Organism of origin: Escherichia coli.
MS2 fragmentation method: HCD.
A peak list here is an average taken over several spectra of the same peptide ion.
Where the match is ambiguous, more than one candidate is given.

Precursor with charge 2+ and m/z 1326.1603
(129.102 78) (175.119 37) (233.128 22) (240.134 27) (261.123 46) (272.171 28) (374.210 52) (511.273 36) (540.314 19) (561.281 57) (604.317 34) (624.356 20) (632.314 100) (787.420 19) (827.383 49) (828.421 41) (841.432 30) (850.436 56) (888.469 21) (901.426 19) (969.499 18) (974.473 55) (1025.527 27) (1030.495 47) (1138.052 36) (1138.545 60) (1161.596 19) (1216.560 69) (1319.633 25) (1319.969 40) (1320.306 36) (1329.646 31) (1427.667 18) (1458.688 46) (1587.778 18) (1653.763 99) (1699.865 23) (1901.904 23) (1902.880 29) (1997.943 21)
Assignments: 175.119 (y_1), 561.281 (y_5), 974.473 (y_9), 1997.943 (y_18)
Hits:
  LIGGQ(deam)IAPDHGEILFDGENIPAMSR | weak
  LIGGQIAPDHGEILFDGEN(deam)IPAMSR | very weak